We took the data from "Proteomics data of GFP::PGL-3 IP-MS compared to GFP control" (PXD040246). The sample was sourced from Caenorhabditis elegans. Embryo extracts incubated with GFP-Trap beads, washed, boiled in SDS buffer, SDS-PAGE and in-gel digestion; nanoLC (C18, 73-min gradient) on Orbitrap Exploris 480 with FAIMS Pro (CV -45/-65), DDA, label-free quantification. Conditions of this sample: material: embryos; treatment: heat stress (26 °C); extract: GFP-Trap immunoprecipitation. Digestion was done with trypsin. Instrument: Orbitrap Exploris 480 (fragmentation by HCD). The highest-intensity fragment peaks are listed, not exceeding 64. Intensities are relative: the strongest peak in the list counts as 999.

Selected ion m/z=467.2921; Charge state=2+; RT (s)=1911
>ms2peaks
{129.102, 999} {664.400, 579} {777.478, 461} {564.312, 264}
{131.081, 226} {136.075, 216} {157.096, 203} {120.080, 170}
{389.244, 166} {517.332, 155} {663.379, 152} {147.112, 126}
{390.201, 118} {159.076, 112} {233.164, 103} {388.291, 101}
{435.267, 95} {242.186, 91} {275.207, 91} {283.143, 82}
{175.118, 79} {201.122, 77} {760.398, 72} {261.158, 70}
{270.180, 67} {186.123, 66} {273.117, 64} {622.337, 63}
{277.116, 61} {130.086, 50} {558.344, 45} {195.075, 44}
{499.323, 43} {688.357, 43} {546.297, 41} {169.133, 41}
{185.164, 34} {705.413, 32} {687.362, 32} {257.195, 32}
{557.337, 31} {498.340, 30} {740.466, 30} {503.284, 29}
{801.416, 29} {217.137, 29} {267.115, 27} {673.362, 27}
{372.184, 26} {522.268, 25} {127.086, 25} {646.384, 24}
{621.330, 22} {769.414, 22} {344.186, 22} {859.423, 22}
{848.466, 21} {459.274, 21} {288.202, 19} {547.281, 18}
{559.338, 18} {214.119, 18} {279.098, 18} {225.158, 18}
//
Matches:
  GVIFELKK (0.99)
Modified residues: none; Chemical formula: C45H76N10O11; Error: +0.2 ppm; Explained intensity: 61%; Bonds covered: 6 of 7; Protein's organism: Caenorhabditis elegans; Precursor neutral mass: 932.570 Da; Order taken from the database: G1-V2
Labelled peaks:
ion	m/z
imm F	120.080
a2	129.102
y1-17	130.086
y1	147.112
b2	157.096
internal IF-28	233.164
a3	242.186
y2-18	257.195
internal IF	261.158
b3	270.180
y2	275.207
internal FE	277.116
y3	388.291
y6^2	389.244
internal IFE	390.201
y4-18	499.323
internal IFEL	503.284
y4	517.332
y5-18	646.384
y5	664.400
y6	777.478